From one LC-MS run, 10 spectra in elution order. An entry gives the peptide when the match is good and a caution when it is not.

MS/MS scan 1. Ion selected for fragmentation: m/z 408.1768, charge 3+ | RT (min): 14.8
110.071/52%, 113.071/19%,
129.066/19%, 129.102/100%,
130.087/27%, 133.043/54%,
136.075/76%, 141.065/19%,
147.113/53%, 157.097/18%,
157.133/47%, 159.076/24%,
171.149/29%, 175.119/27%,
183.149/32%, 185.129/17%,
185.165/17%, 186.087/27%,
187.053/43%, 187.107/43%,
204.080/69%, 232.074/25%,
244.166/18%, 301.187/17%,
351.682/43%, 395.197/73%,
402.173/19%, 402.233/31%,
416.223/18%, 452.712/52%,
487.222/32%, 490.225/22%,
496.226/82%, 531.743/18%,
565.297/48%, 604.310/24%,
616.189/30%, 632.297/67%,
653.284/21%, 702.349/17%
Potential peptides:
1) C(+57.02)ASN(+0.98)SHYTGPK | 0.99
Assignments:
110.071/52% <immonium H>, 113.071/19% <?>,
129.066/19% <?>, 129.102/100% <y1-H2O>,
130.087/27% <y1-NH3>, 133.043/54% <a1>,
136.075/76% <immonium Y>, 141.065/19% <int. AS-H2O>,
147.113/53% <y1>, 157.097/18% <?>,
157.133/47% <?>, 159.076/24% <int. AS>,
171.149/29% <?>, 175.119/27% <?>,
183.149/32% <?>, 185.129/17% <?>,
185.165/17% <?>, 186.087/27% <?>,
187.053/43% <?>, 187.107/43% <?>,
204.080/69% <a2>, 232.074/25% <b2>,
244.166/18% <y2>, 301.187/17% <y3>,
351.682/43% <y6(2+)>, 395.197/73% <y7(2+)>,
402.173/19% <precursor-H2O(3+)>, 402.233/31% <y4>,
416.223/18% <?>, 452.712/52% <y8(2+)>,
487.222/32% <y9-H2O(2+)>, 490.225/22% <?>,
496.226/82% <y9(2+)>, 531.743/18% <y10(2+)>,
565.297/48% <y5>, 604.310/24% <?>,
616.189/30% <?>, 632.297/67% <?>,
653.284/21% <?>, 702.349/17% <y6>

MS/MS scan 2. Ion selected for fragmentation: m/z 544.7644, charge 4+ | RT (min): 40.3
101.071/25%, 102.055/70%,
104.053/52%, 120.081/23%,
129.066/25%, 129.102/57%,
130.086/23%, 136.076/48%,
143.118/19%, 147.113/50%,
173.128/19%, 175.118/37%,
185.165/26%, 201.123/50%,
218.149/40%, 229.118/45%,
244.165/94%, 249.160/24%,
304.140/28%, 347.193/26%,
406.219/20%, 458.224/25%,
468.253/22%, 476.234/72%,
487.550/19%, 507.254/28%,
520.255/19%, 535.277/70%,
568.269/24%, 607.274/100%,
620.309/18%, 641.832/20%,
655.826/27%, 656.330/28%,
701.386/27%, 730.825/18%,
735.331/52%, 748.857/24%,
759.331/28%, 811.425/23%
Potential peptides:
1) VEDKEKPNEIGAEGAMEEAK picked at isotope +2 | 0.99
Assignments:
101.071/25% <int. GA-CO>, 102.055/70% <immonium E>,
104.053/52% <immonium M>, 120.081/23% <?>,
129.066/25% <int. GA>, 129.102/57% <y1-H2O>,
130.086/23% <y1-NH3>, 136.076/48% <?>,
143.118/19% <?>, 147.113/50% <y1>,
173.128/19% <?>, 175.118/37% <?>,
185.165/26% <?>, 201.123/50% <a2>,
218.149/40% <y2>, 229.118/45% <b2>,
244.165/94% <?>, 249.160/24% <?>,
304.140/28% <y5(2+)>, 347.193/26% <y3>,
406.219/20% <?>, 458.224/25% <y4-H2O>,
468.253/22% <?>, 476.234/72% <y4>,
487.550/19% <?>, 507.254/28% <?>,
520.255/19% <?>, 535.277/70% <?>,
568.269/24% <y16(3+)>, 607.274/100% <y5>,
620.309/18% <b11(2+)>, 641.832/20% <?>,
655.826/27% <b12(2+)>, 656.330/28% <b12(2+)+i>,
701.386/27% <?>, 730.825/18% <?>,
735.331/52% <y7>, 748.857/24% <b14(2+)>,
759.331/28% <?>, 811.425/23% <?>

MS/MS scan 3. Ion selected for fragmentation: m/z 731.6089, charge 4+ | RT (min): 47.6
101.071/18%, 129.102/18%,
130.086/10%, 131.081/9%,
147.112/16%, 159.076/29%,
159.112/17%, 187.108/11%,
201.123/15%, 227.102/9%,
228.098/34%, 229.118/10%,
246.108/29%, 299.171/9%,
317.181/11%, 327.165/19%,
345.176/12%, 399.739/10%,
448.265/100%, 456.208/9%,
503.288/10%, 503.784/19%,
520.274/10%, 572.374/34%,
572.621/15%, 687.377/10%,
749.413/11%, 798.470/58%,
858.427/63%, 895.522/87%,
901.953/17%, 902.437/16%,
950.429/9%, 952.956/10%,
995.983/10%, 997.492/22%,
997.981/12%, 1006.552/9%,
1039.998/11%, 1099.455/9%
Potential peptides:
1) TGSVEANGNVDTGHVGTSTDQPPEPSIKK picked at isotope +1 | 0.85
Assignments:
101.071/18% <immonium Q>, 129.102/18% <y1-H2O>,
130.086/10% <y1-NH3>, 131.081/9% <a2>,
147.112/16% <y1>, 159.076/29% <b2>,
159.112/17% <y4(3+)>, 187.108/11% <int. SV>,
201.123/15% <int. SI>, 227.102/9% <int. PE>,
228.098/34% <b3-H2O>, 229.118/10% <int. VE>,
246.108/29% <b3>, 299.171/9% <?>,
317.181/11% <a4>, 327.165/19% <b4-H2O>,
345.176/12% <b4>, 399.739/10% <y7(2+)>,
448.265/100% <y8(2+)>, 456.208/9% <b5-H2O>,
503.288/10% <y9-H2O(2+)>, 503.784/19% <y9-NH3(2+)>,
520.274/10% <?>, 572.374/34% <y5>,
572.621/15% <?>, 687.377/10% <?>,
749.413/11% <?>, 798.470/58% <y7>,
858.427/63% <?>, 895.522/87% <y8>,
901.953/17% <?>, 902.437/16% <?>,
950.429/9% <?>, 952.956/10% <?>,
995.983/10% <?>, 997.492/22% <y19(2+)>,
997.981/12% <?>, 1006.552/9% <y9-NH3>,
1039.998/11% <?>, 1099.455/9% <?>

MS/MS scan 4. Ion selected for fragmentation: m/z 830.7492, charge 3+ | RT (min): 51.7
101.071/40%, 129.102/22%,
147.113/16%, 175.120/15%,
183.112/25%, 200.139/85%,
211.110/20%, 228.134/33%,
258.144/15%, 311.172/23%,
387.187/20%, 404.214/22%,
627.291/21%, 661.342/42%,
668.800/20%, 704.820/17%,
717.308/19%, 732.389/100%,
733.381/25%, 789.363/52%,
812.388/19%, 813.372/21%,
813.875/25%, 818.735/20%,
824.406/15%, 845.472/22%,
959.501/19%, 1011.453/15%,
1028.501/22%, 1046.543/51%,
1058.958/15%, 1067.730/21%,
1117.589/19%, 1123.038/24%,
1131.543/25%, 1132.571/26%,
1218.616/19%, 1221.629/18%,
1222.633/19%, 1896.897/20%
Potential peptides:
1) QVGAEKSEQAQNTASNIAGTVQEK picked at isotope +2 | 0.85
Assignments:
101.071/40% <a1>, 129.102/22% <y1-H2O>,
147.113/16% <y1>, 175.120/15% <?>,
183.112/25% <?>, 200.139/85% <a2>,
211.110/20% <b2-NH3>, 228.134/33% <b2>,
258.144/15% <y2-H2O>, 311.172/23% <?>,
387.187/20% <y3-NH3>, 404.214/22% <y3>,
627.291/21% <b12-NH3(2+)>, 661.342/42% <?>,
668.800/20% <?>, 704.820/17% <?>,
717.308/19% <?>, 732.389/100% <y7>,
733.381/25% <?>, 789.363/52% <?>,
812.388/19% <?>, 813.372/21% <b16-H2O(2+)>,
813.875/25% <b16-NH3(2+)>, 818.735/20% <?>,
824.406/15% <precursor-NH3(3+)>, 845.472/22% <y8>,
959.501/19% <?>, 1011.453/15% <?>,
1028.501/22% <b10>, 1046.543/51% <y10>,
1058.958/15% <?>, 1067.730/21% <?>,
1117.589/19% <y11>, 1123.038/24% <?>,
1131.543/25% <?>, 1132.571/26% <?>,
1218.616/19% <?>, 1221.629/18% <?>,
1222.633/19% <?>, 1896.897/20% <?>

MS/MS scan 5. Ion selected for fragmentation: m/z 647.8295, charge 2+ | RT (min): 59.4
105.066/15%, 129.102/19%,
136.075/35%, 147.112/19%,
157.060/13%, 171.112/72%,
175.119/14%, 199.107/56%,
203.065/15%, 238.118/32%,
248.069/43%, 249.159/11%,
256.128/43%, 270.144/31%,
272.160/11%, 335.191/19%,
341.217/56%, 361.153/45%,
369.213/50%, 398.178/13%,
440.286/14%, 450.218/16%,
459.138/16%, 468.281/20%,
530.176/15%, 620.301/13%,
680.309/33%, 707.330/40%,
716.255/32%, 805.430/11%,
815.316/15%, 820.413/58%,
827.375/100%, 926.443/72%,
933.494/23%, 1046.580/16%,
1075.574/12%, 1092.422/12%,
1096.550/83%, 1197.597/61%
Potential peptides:
1) PTGLVFTEDSTK | 0.99
Assignments:
105.066/15% <?>, 129.102/19% <y1-H2O>,
136.075/35% <?>, 147.112/19% <y1>,
157.060/13% <?>, 171.112/72% <a2>,
175.119/14% <?>, 199.107/56% <b2>,
203.065/15% <int. DS>, 238.118/32% <b3-H2O>,
248.069/43% <?>, 249.159/11% <?>,
256.128/43% <b3>, 270.144/31% <?>,
272.160/11% <int. TGL>, 335.191/19% <y3>,
341.217/56% <a4>, 361.153/45% <?>,
369.213/50% <b4>, 398.178/13% <?>,
440.286/14% <a5>, 450.218/16% <y4>,
459.138/16% <?>, 468.281/20% <b5>,
530.176/15% <?>, 620.301/13% <?>,
680.309/33% <y6>, 707.330/40% <?>,
716.255/32% <?>, 805.430/11% <?>,
815.316/15% <?>, 820.413/58% <?>,
827.375/100% <y7>, 926.443/72% <y8>,
933.494/23% <?>, 1046.580/16% <?>,
1075.574/12% <?>, 1092.422/12% <?>,
1096.550/83% <y10>, 1197.597/61% <y11>

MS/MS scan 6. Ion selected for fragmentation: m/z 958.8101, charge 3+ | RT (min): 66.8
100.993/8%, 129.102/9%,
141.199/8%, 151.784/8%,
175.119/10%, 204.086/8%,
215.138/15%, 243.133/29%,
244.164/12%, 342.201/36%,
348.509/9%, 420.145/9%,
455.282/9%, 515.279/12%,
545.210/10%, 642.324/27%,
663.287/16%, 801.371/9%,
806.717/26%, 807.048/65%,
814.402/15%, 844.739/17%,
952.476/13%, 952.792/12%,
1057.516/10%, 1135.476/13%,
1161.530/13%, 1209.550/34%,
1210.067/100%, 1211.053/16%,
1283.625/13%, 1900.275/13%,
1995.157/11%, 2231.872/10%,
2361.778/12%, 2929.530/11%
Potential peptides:
1) EIVLPPHEEESVTEPEAEKDVPSSPK picked at isotope +2 | 0.60
Assignments:
100.993/8% <?>, 129.102/9% <y1-H2O>,
141.199/8% <?>, 151.784/8% <?>,
175.119/10% <?>, 204.086/8% <?>,
215.138/15% <a2>, 243.133/29% <b2>,
244.164/12% <y2>, 342.201/36% <b3>,
348.509/9% <?>, 420.145/9% <?>,
455.282/9% <b4>, 515.279/12% <y5>,
545.210/10% <?>, 642.324/27% <y12(2+)>,
663.287/16% <?>, 801.371/9% <?>,
806.717/26% <?>, 807.048/65% <?>,
814.402/15% <?>, 844.739/17% <?>,
952.476/13% <precursor-NH3(3+)>, 952.792/12% <?>,
1057.516/10% <?>, 1135.476/13% <?>,
1161.530/13% <?>, 1209.550/34% <y22(2+)>,
1210.067/100% <?>, 1211.053/16% <?>,
1283.625/13% <y12>, 1900.275/13% <?>,
1995.157/11% <?>, 2231.872/10% <?>,
2361.778/12% <?>, 2929.530/11% <?>

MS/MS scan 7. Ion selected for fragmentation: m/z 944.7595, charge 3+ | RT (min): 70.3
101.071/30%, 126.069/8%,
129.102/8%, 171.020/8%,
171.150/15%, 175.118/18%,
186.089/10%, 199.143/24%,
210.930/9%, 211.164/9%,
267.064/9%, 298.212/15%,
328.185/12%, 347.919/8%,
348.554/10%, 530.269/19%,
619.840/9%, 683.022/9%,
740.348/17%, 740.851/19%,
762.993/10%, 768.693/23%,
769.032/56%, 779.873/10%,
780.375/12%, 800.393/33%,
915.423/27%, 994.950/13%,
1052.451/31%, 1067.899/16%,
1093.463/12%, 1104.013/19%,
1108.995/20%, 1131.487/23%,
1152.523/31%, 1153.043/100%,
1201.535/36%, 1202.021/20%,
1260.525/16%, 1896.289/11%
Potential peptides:
1) SSQQGQLDEWDGKLESEN(+0.98)GGGVGPGSGR | 0.90
Assignments:
101.071/30% <immonium Q>, 126.069/8% <?>,
129.102/8% <?>, 171.020/8% <?>,
171.150/15% <?>, 175.118/18% <y1>,
186.089/10% <?>, 199.143/24% <?>,
210.930/9% <?>, 211.164/9% <?>,
267.064/9% <?>, 298.212/15% <?>,
328.185/12% <?>, 347.919/8% <?>,
348.554/10% <?>, 530.269/19% <y6>,
619.840/9% <?>, 683.022/9% <?>,
740.348/17% <?>, 740.851/19% <?>,
762.993/10% <?>, 768.693/23% <?>,
769.032/56% <?>, 779.873/10% <y17(2+)>,
780.375/12% <y17(2+)+i>, 800.393/33% <y10>,
915.423/27% <y11>, 994.950/13% <y20(2+)>,
1052.451/31% <y21(2+)>, 1067.899/16% <?>,
1093.463/12% <b21-H2O(2+)>, 1104.013/19% <?>,
1108.995/20% <y22(2+)>, 1131.487/23% <y13>,
1152.523/31% <?>, 1153.043/100% <?>,
1201.535/36% <y24(2+)>, 1202.021/20% <?>,
1260.525/16% <y14>, 1896.289/11% <?>

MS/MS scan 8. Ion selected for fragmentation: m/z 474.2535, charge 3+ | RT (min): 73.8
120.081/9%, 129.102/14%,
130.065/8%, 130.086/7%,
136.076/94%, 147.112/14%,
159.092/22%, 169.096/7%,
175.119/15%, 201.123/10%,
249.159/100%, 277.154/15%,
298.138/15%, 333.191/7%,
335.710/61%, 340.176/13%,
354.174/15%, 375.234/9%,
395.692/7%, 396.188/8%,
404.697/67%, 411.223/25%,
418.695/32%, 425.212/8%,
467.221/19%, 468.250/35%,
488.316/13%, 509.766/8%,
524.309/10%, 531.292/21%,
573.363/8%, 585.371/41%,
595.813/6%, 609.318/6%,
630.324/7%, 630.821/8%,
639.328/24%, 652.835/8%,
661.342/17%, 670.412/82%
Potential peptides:
1) VSQLLQEPLVTR + a calcium ion in place of two protons (+37.947 Da) (site open) | 0.40
Assignments:
120.081/9% <?>, 129.102/14% <?>,
130.065/8% <?>, 130.086/7% <?>,
136.076/94% <?>, 147.112/14% <?>,
159.092/22% <?>, 169.096/7% <b2-H2O>,
175.119/15% <y1>, 201.123/10% <?>,
249.159/100% <?>, 277.154/15% <?>,
298.138/15% <b3-NH3>, 333.191/7% <?>,
335.710/61% <?>, 340.176/13% <?>,
354.174/15% <?>, 375.234/9% <y3>,
395.692/7% <?>, 396.188/8% <?>,
404.697/67% <?>, 411.223/25% <b4-NH3>,
418.695/32% <?>, 425.212/8% <?>,
467.221/19% <?>, 468.250/35% <precursor-H2O(3+)>,
488.316/13% <y4>, 509.766/8% <?>,
524.309/10% <b5-NH3>, 531.292/21% <?>,
573.363/8% <?>, 585.371/41% <y5>,
595.813/6% <?>, 609.318/6% <y10-NH3(2+)>,
630.324/7% <?>, 630.821/8% <?>,
639.328/24% <?>, 652.835/8% <y11-NH3(2+)>,
661.342/17% <y11(2+)>, 670.412/82% <?>

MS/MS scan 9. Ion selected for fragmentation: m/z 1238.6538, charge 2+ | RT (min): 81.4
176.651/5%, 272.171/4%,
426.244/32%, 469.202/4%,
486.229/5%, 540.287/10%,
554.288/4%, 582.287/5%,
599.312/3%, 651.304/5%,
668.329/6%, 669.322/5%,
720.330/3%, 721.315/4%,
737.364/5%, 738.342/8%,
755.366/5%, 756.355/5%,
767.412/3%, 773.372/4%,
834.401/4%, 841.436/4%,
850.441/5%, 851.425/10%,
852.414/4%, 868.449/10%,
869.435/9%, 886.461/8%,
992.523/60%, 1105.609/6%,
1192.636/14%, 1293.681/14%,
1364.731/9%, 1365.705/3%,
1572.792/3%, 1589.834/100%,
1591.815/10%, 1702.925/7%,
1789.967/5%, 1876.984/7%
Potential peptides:
1) LSNNGLSSLPQATSLPQNLNPGPR picked at isotope +1 | 0.99
Assignments:
176.651/5% <?>, 272.171/4% <y2>,
426.244/32% <y4>, 469.202/4% <b5-NH3>,
486.229/5% <b5>, 540.287/10% <y5>,
554.288/4% <?>, 582.287/5% <b6-NH3>,
599.312/3% <b6>, 651.304/5% <?>,
668.329/6% <b7-H2O>, 669.322/5% <b7-NH3>,
720.330/3% <?>, 721.315/4% <?>,
737.364/5% <?>, 738.342/8% <?>,
755.366/5% <b8-H2O>, 756.355/5% <b8-NH3>,
767.412/3% <y7>, 773.372/4% <b8>,
834.401/4% <?>, 841.436/4% <?>,
850.441/5% <?>, 851.425/10% <?>,
852.414/4% <?>, 868.449/10% <b9-H2O>,
869.435/9% <b9-NH3>, 886.461/8% <b9>,
992.523/60% <y9>, 1105.609/6% <y10>,
1192.636/14% <y11>, 1293.681/14% <y12>,
1364.731/9% <y13>, 1365.705/3% <?>,
1572.792/3% <y15-NH3>, 1589.834/100% <y15>,
1591.815/10% <?>, 1702.925/7% <y16>,
1789.967/5% <?>, 1876.984/7% <y18>

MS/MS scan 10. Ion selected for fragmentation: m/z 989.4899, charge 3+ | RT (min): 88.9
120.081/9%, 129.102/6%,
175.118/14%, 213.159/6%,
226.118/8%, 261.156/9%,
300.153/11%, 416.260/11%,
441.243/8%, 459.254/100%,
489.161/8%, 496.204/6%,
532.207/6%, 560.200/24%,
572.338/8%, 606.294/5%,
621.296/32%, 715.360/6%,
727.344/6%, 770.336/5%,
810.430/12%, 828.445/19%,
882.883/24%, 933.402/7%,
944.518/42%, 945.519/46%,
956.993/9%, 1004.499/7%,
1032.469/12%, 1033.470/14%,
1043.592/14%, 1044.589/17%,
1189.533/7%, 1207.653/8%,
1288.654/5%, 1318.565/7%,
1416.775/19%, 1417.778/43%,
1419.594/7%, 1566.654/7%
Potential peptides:
1) EADKIASIPTFLM(+15.99)LTENDDSADIPTNK picked at isotope +1 | 0.90
Assignments:
120.081/9% <immonium F>, 129.102/6% <y1-H2O>,
175.118/14% <?>, 213.159/6% <?>,
226.118/8% <?>, 261.156/9% <y2>,
300.153/11% <int. ADI>, 416.260/11% <?>,
441.243/8% <y4-H2O>, 459.254/100% <y4>,
489.161/8% <?>, 496.204/6% <?>,
532.207/6% <?>, 560.200/24% <?>,
572.338/8% <y5>, 606.294/5% <int. PTFLM(+15.99)>,
621.296/32% <?>, 715.360/6% <b7>,
727.344/6% <?>, 770.336/5% <?>,
810.430/12% <b8-H2O>, 828.445/19% <b8>,
882.883/24% <?>, 933.402/7% <?>,
944.518/42% <?>, 945.519/46% <?>,
956.993/9% <?>, 1004.499/7% <?>,
1032.469/12% <?>, 1033.470/14% <?>,
1043.592/14% <?>, 1044.589/17% <?>,
1189.533/7% <y11>, 1207.653/8% <?>,
1288.654/5% <?>, 1318.565/7% <y12>,
1416.775/19% <?>, 1417.778/43% <?>,
1419.594/7% <?>, 1566.654/7% <?>

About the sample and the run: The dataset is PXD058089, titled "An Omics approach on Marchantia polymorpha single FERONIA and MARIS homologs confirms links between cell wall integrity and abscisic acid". Taxonomy: Marchantia polymorpha. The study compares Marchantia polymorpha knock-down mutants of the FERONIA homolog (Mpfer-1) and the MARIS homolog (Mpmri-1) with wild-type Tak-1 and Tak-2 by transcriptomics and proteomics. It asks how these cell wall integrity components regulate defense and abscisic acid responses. Sample conditions: run type: fraction series; material: thallus with rhizoids; pooled conditions: Tak-1, Tak-2, Mpfer-1, Mpmri-1; extract: strong cation exchange fractionation; fraction: SCX fraction 6. The protein sample was treated with trypsin for digestion. Peptides were fragmented with HCD and the spectra were recorded on Q Exactive Plus.